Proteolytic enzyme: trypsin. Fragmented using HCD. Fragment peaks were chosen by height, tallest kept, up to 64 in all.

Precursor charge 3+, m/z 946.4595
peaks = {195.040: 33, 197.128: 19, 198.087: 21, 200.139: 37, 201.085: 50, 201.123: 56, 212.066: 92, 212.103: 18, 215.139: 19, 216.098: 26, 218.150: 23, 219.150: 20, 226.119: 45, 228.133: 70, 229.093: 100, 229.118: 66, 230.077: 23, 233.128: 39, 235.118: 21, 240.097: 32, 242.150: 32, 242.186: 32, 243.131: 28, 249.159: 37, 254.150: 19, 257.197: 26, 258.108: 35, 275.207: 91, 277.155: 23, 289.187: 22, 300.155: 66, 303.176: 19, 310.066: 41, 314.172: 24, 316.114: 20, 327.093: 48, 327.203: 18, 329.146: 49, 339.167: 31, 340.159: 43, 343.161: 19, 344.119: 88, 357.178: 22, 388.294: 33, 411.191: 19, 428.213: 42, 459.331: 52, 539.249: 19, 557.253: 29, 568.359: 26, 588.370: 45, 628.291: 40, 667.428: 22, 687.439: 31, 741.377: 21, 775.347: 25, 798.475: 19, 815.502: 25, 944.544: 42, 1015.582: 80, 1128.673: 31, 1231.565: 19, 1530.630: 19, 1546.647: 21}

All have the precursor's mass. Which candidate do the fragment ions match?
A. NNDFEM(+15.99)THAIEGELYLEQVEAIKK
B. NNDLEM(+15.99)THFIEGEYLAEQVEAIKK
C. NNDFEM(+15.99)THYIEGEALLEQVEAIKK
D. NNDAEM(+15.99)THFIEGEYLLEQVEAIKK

B, that is, NNDLEM(+15.99)THFIEGEYLAEQVEAIKK. The matched b and y ions number 9 for A, 13 for B, 9 for C and 9 for D.

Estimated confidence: 99%
Explained peaks: 212.066 is b(2)-NH3+, 229.093 is b(2)+, 257.197 is y(2)-H2O+, 275.207 is y(2)+, 300.155 is internal-IEG, 314.172 is internal-LAE, 316.114 is internal-EGE, 327.093 is b(3)-NH3+, 329.146 is internal-AEQ, 339.167 is internal-EQV-H2O, 343.161 is internal-NDL, 344.119 is b(3)+, 357.178 is internal-EQV, 388.294 is y(3)+, 428.213 is internal-AEQV, 459.331 is y(4)+, 588.370 is y(5)+, 687.439 is y(6)+, 798.475 is y(7)-NH3+, 815.502 is y(7)+, 944.544 is y(8)+, 1015.582 is y(9)+, 1128.673 is y(10)+, 1231.565 is b(10)+, 1546.647 is b(13)+